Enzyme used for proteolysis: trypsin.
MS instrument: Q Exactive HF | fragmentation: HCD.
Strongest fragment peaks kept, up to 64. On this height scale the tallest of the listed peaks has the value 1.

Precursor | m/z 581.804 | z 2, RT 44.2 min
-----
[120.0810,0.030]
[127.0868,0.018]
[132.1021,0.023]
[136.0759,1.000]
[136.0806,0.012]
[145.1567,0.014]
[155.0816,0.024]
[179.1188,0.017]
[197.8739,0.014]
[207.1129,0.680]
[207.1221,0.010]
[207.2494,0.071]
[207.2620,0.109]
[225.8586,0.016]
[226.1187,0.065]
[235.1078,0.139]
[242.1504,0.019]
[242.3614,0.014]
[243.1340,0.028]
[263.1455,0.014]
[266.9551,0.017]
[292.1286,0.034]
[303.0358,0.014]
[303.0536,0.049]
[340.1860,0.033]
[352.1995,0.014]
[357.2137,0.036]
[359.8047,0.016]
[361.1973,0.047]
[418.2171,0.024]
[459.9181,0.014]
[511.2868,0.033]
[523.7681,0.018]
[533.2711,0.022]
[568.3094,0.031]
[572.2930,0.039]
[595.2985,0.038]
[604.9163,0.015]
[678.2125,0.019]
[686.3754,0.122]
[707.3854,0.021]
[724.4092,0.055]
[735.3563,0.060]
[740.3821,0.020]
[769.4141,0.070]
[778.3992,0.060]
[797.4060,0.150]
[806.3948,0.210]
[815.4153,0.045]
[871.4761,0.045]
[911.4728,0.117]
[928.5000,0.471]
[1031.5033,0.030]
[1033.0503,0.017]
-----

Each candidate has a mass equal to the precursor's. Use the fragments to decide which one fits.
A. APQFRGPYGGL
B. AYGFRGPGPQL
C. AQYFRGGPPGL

B fits best. Count of matched b and y ions: 2 for A, 12 for B and 2 for C.

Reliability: high
Ion assignments:
- 120.0810: imm. F
- 127.0868: int(GP-CO)
- 132.1021: y_1
- 136.0759: imm. Y
- 155.0816: int(GP)
- 207.1129: a_2
- 226.1187: int(PQ)
- 235.1078: b_2
- 242.1504: y_2-H2O
- 243.1340: y_2-NH3
- 292.1286: b_3
- 340.1860: y_3-NH3
- 357.2137: y_3
- 361.1973: int(GFR)
- 418.2171: int(GFRG)
- 511.2868: y_5
- 568.3094: y_6
- 595.2985: b_5
- 707.3854: y_7-NH3
- 724.4092: y_7
- 778.3992: a_8
- 806.3948: b_8
- 871.4761: y_8
- 911.4728: y_9-NH3
- 928.5000: y_9
- 1031.5033: b_10